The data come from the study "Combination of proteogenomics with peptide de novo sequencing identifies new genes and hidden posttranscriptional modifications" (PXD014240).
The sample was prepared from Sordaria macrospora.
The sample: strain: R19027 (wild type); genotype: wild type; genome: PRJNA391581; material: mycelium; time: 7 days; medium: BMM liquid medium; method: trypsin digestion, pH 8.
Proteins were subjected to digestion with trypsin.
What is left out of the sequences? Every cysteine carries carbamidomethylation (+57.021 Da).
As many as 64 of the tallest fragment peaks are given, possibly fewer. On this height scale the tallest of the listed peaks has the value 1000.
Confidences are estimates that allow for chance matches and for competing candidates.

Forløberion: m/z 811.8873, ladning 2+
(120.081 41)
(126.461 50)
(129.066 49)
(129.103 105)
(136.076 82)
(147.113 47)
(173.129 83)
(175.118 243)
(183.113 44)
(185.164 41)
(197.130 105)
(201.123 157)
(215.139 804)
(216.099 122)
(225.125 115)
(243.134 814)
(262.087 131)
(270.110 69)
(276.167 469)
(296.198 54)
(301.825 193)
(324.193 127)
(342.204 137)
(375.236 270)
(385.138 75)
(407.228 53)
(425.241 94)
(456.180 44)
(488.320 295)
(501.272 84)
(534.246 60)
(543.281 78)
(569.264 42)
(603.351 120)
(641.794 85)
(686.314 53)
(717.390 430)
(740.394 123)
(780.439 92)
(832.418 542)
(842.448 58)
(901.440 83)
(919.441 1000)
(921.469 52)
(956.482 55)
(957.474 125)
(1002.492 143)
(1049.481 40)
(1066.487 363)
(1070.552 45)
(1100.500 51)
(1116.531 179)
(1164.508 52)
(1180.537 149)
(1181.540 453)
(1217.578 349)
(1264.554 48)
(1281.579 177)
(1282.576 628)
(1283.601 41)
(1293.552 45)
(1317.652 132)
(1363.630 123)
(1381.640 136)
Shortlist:
* EIVTNM(+15.99)SN(+0.98)NDLVTR (prob. 0.98)
Mods: oxidation on M6 and deamidation on N8 | Elemental formula: C65H111N19O27S | Monoisotopic mass: 1621.7618 Da | Precursor mass error: -1.0 ppm | Intensity explained: 69% | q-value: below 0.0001 | Neutral mass: 1621.760 Da
Annotated peaks: 175.12 is y1, 276.17 is y2, 375.24 is y3, 488.32 is y4, 603.35 is y5, 717.39 is y6, 832.42 is y7, 919.44 is y8, 1066.49 is y9, 1180.54 is y10, 1281.58 is y11, 243.13 is b2, 342.20 is b3, 901.44 is y8-H2O, 1002.49 is y9-CH4SO, 1116.53 is y10-CH4SO, 1217.58 is y11-CH4SO, 1264.55 is y11-NH3, 1363.63 is y12-NH3, 225.13 is b2-H2O, 324.19 is b3-H2O, 425.24 is b4-H2O, 686.31 is b6-H2O, 215.14 is a2, 173.13 is int(VT-CO), 183.11 is int(VT-H2O), 201.12 is int(VT), 216.10 is int(TN), 262.09 is int(NM(+15.99))